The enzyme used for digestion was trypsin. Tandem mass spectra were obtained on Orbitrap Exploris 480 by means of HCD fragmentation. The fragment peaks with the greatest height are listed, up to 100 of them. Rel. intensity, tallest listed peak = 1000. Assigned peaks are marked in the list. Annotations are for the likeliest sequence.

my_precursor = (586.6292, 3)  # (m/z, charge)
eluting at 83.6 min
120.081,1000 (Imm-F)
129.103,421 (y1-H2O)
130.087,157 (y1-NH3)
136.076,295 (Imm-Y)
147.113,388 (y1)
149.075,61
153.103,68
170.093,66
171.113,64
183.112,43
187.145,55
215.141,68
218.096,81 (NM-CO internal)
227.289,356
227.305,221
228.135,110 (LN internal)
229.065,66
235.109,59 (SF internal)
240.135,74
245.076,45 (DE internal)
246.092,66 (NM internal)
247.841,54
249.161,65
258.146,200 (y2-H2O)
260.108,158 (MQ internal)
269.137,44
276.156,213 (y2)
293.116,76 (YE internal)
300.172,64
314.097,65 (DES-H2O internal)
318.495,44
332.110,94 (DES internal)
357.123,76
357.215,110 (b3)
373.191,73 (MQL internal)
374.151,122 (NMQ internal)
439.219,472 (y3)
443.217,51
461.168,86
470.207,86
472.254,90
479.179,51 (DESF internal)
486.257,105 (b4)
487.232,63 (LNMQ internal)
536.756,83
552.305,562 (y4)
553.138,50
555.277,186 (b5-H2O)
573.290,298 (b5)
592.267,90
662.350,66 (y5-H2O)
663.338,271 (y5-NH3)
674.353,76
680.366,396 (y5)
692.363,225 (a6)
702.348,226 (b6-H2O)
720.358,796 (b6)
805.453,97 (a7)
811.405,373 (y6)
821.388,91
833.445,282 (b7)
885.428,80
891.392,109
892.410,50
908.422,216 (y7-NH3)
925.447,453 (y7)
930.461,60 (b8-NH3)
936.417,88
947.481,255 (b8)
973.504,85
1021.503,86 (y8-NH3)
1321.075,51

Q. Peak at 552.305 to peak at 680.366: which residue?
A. Delta = 128.061; match: glutamine (Q) (residue mass 128.059).

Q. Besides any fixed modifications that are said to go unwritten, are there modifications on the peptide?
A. No, there is none to report.

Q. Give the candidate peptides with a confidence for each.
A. KLDESFLNMQLYEK
P(correct): 0.99
Next best: none close

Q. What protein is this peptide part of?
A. E3 UFM1-protein ligase 1 homolog (At3g46220, Q9LX73), residues 552 to 565; it is shared, with other genes numbering 3.